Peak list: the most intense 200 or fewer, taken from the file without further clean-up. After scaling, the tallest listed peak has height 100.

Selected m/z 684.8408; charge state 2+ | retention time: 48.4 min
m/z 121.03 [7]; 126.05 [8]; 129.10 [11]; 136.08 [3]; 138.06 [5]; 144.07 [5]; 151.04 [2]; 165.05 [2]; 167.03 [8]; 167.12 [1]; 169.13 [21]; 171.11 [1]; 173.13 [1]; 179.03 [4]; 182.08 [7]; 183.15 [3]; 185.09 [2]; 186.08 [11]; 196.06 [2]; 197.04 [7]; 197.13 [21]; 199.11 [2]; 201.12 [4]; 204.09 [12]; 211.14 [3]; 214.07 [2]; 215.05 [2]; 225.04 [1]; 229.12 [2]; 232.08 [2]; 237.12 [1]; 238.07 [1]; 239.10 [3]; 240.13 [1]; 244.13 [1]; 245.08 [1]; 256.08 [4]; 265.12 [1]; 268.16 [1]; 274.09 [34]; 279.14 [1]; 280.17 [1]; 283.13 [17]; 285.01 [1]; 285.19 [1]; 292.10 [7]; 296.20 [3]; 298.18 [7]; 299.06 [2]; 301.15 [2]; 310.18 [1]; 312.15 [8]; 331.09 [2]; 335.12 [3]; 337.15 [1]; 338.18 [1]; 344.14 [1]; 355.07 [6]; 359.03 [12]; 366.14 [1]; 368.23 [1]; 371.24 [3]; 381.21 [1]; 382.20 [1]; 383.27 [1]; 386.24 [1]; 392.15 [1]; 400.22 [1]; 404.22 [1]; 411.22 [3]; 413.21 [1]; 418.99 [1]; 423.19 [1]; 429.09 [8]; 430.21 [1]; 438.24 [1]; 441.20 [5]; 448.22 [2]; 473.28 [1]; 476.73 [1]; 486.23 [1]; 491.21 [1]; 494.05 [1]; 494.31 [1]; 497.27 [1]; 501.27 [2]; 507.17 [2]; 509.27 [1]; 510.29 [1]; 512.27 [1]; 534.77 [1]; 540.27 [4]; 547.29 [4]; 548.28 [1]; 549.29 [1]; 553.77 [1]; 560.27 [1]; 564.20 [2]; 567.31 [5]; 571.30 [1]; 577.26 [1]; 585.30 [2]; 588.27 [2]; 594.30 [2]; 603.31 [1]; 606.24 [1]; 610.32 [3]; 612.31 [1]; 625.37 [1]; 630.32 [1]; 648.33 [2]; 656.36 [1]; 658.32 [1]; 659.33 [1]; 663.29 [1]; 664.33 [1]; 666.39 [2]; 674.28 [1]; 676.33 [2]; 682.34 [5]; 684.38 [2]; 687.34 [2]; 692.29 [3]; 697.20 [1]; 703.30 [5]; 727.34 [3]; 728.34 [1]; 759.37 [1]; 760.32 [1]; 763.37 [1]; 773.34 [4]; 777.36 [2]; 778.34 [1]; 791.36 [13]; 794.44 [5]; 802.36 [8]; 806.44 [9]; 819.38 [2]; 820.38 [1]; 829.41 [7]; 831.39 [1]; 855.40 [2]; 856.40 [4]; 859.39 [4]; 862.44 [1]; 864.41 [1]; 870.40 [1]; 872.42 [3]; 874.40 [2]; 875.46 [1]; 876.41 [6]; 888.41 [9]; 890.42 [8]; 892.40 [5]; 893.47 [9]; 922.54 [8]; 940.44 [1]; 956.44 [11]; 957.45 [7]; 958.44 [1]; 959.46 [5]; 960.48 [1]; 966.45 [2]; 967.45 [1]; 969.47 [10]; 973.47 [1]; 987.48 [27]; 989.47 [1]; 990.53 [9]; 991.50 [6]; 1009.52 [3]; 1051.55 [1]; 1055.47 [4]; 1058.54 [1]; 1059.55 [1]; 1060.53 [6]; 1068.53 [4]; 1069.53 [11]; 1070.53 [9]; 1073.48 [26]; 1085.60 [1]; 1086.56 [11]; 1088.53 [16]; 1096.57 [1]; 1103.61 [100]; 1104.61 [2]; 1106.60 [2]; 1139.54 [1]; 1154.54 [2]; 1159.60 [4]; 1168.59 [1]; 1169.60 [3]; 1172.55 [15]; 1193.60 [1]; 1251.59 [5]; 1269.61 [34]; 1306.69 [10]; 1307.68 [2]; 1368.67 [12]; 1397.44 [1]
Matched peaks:
182.08  y1 +Y
283.13  y2 +T
382.20  y3 +V
510.29  y4 +K
567.31  y5 +G
682.34  y6 +D
829.41  y7 +F
1073.48  y9 +DE
1172.55  y10 +V
1269.61  y11 +P
197.13  b2 +VP
296.20  b3 +V
411.22  b4 +D
540.27  b5 +E
687.34  b6 +F
802.36  b7 +D
859.39  b8 +G
987.48  b9 +K
1086.56  b10 +V
594.30  b11 2+ +T
265.12  y2-H2O
664.33  y6-H2O
940.44  y8-H2O
1055.47  y9-H2O
1154.54  y10-H2O
1251.59  y11-H2O
969.47  b9-H2O
1068.53  b10-H2O
1069.53  b10-NH3
534.77  b10-H2O 2+
585.30  b11-H2O 2+
169.13  a2
512.27  a5
831.39  a8
676.33  parent-NH3 2+
1368.67  parent
285.19  GKV internal
301.15  DGK internal
312.15  PVD internal
344.14  VDE internal
386.24  GKVT internal
392.15  DEF internal
400.22  DGKV internal
441.20  PVDE internal
448.22  FDGK internal
491.21  VDEF internal
507.17  DEFD internal
588.27  PVDEF internal
703.30  PVDEFD internal
136.08  imm Y
1070.53  b10-NH3 isotope
Candidate: VPVDEFDGKVTY, 0.99
Mods: none | Precursor error: +4.5 ppm | Explained intensity: 37% | Bonds covered: 11 of 11 | Precursor neutral mass: 1367.667 Da

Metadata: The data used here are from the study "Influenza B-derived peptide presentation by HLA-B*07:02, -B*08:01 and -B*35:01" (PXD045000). Origin (species): Homo sapiens. Sample details: strain: C1R.B*35:01; material: B-lymphoblastoid cells; genotype: transfected with HLA-B*35:01; treatment: uninfected; extract: HLA class I peptides immunopurified with W6/32 antibody; fraction: pool 8. The experiment did not involve protease digestion of the sample. Spectra from Q Exactive.